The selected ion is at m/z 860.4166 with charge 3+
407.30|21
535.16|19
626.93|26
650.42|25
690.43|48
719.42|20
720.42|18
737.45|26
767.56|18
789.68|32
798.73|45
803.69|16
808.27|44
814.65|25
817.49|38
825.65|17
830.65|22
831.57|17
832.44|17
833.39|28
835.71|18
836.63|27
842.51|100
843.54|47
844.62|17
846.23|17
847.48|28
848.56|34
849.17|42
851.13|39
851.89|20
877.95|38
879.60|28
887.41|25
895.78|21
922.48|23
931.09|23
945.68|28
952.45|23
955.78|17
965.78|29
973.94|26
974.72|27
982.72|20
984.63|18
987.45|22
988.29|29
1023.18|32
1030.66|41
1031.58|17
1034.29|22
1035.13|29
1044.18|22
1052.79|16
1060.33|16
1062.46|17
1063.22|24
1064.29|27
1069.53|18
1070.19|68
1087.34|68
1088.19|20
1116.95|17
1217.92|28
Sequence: QLEDFYGDVNAVEFYVGLIMEK
ID confidence: 60%
Alternatives: anything else (40%)
Measured neutral mass: 2578.228 Da
Identified fragments:
407.30|21 <y3>
535.16|19 <?>
626.93|26 <b11^2>
650.42|25 <?>
690.43|48 <y6>
719.42|20 <?>
720.42|18 <?>
737.45|26 <?>
767.56|18 <?>
789.68|32 <y7>
798.73|45 <?>
803.69|16 <?>
808.27|44 <?>
814.65|25 <b14^2>
817.49|38 <?>
825.65|17 <?>
830.65|22 <?>
831.57|17 <?>
832.44|17 <?>
833.39|28 <?>
835.71|18 <?>
836.63|27 <?>
842.51|100 <?>
843.54|47 <?>
844.62|17 <?>
846.23|17 <?>
847.48|28 <?>
848.56|34 <?>
849.17|42 <?>
851.13|39 <?>
851.89|20 <?>
877.95|38 <?>
879.60|28 <?>
887.41|25 <?>
895.78|21 <?>
922.48|23 <?>
931.09|23 <?>
945.68|28 <b16^2>
952.45|23 <y8>
955.78|17 <?>
965.78|29 <?>
973.94|26 <y17^2 or b17^2>
974.72|27 <?>
982.72|20 <?>
984.63|18 <?>
987.45|22 <?>
988.29|29 <?>
1023.18|32 <?>
1030.66|41 <b18^2>
1031.58|17 <?>
1034.29|22 <?>
1035.13|29 <?>
1044.18|22 <?>
1052.79|16 <?>
1060.33|16 <?>
1062.46|17 <?>
1063.22|24 <?>
1064.29|27 <?>
1069.53|18 <?>
1070.19|68 <?>
1087.34|68 <b19^2>
1088.19|20 <?>
1116.95|17 <?>
1217.92|28 <?>

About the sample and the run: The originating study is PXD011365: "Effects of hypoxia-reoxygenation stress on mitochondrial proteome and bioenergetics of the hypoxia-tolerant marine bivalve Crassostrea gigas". The analysed material came from Magallana gigas. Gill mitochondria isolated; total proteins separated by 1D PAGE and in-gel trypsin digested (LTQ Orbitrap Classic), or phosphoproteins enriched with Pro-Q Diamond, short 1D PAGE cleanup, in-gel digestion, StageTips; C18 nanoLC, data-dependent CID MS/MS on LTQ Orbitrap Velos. The peptides result from digestion with trypsin. Fragments were measured at unit resolution, so match them within 0.5 m/z.